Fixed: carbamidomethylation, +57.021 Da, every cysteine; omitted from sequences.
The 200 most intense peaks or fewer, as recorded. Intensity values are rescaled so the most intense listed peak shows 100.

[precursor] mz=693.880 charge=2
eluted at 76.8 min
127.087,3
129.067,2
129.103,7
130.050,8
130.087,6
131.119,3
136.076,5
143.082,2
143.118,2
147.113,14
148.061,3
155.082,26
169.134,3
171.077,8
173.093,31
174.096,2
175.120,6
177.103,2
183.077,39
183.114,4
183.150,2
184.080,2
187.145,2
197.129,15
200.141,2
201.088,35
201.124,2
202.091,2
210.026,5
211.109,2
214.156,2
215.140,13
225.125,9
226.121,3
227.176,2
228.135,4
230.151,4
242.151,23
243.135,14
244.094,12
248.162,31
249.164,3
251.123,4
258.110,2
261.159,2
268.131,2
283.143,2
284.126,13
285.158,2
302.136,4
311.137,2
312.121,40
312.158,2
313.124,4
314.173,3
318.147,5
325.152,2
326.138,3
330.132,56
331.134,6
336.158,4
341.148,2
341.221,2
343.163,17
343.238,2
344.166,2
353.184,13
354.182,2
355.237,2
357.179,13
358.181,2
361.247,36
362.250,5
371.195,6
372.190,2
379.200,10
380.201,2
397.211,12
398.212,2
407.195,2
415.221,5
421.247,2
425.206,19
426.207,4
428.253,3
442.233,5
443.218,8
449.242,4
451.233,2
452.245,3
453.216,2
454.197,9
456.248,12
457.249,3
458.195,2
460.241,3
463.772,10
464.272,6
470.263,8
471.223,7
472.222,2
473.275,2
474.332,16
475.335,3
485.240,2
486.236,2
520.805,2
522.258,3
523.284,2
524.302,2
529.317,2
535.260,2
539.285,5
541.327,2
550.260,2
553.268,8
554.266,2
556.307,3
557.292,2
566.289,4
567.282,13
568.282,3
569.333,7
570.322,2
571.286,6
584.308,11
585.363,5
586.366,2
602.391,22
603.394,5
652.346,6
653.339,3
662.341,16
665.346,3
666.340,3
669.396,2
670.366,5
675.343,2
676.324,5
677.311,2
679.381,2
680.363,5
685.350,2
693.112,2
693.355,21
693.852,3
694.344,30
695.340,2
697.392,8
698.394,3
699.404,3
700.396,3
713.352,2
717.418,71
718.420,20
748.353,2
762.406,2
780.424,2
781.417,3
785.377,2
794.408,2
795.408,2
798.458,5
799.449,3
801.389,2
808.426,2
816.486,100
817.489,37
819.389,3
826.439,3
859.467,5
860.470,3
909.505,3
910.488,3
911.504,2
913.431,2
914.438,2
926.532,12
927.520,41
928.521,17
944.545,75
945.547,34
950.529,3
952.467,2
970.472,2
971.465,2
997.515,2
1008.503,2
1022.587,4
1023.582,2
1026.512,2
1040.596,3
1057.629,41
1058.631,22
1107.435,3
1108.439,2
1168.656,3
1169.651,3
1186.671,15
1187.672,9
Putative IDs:
1. EAELQVDQILTK: 0.99
Modifications: none
Chemical formula: C60H103N15O22
Bond coverage: 10 of 11
Residues the ladder does not order: E1-A2
Fragment ions:
mz,ion
816.486,y7
944.545,y8
717.418,y6
330.132,b3
927.520,y8-NH3
1057.629,y9
312.121,b3-H2O
183.077,b2-H2O
817.489,y7 M+1
361.247,y3
201.088,b2
945.547,y8 M+1
248.162,y2
173.093,a2
242.151,int. LQ
602.391,y5
1058.631,y9 M+1
718.420,y6 M+1
425.206,b4-H2O
928.521,y8-NH3 M+1
343.163,int. QVD
474.332,y4
1186.671,y10
197.129,int. LT-H2O
147.113,y1
243.135,int. EL
357.179,int. DQI
215.140,int. LT
353.184,int. ELQ-H2O
456.248,int. LQVD
926.532,y8-H2O
244.094,int. DQ
463.772,y8-H2O++
225.125,int. EL-H2O
1187.672,y10 M+1
553.268,b5-H2O
443.218,b4
470.263,int. ELQV
471.223,int. QVDQ
129.103,y1-H2O
371.195,int. ELQ
464.272,y8-H2O++ M+1
130.087,y1-NH3
331.134,b3 M+1
585.363,y5-NH3
603.394,y5 M+1
442.233,int. AELQ
415.221,a4
362.250,y3 M+1
302.136,a3
426.207,b4-H2O M+1
230.151,y2-H2O
313.124,b3-H2O M+1
228.135,int. QV
475.335,y4 M+1
314.173,int. AEL
1040.596,y9-NH3
1169.651,y10-NH3
700.396,y6-NH3
457.249,int. LQVD M+1
249.164,y2 M+1
1168.656,y10-H2O
1008.503,b9-H2O
184.080,b2-H2O M+1
200.141,int. QV-CO
355.237,int. QIL
227.176,int. IL
358.181,int. DQI M+1
913.431,b8
344.166,int. QVD M+1
529.317,y9++
341.221,int. LQV
343.238,y3-H2O
586.366,y5-NH3 M+1
202.091,b2 M+1
785.377,b7
214.156,int. LQ-CO
1026.512,b9
520.805,y9-NH3++
914.438,b8 M+1
187.145,int. LT-CO
472.222,int. QVDQ M+1
174.096,a2 M+1

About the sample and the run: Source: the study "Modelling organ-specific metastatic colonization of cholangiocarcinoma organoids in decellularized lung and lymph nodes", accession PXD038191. The material is from Homo sapiens. Conditions of this sample: material: decellularized lung tissue. Digestion protease: trypsin. MS/MS on Orbitrap Fusion Lumos, fragmentation by HCD.